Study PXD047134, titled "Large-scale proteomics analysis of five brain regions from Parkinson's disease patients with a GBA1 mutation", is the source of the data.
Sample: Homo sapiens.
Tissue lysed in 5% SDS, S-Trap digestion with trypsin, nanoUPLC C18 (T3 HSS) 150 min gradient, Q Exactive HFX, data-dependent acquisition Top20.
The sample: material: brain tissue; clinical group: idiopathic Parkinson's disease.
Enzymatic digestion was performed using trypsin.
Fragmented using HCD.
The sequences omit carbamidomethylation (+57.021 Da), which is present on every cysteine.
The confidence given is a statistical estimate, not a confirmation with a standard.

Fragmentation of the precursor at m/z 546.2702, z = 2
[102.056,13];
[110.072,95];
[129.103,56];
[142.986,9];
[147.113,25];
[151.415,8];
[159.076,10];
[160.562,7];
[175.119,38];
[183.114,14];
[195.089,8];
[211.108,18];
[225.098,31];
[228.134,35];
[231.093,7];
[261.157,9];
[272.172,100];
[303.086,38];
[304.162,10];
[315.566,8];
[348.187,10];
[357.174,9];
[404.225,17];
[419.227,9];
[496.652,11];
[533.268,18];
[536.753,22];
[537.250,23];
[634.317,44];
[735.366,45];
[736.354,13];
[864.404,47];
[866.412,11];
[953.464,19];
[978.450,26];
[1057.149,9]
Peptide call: LNETTETQR
Certainty: very strong
Mods: none | Elemental formula: C43H74N14O19 | Calculated monoisotopic mass: 1090.5255 Da | Backbone bonds with an ion: 7 of 8 | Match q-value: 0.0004 | Protein's organism: Homo sapiens | Measured neutral mass: 1090.526 Da | Order taken from the database: T7-Q8
Fragment ions: 102.056 (E immonium); 175.119 (y1); 211.108 (b2-NH3); 228.134 (b2); 357.174 (b3); 404.225 (y3); 533.268 (y4); 634.317 (y5); 735.366 (y6); 864.404 (y7); 978.450 (y8)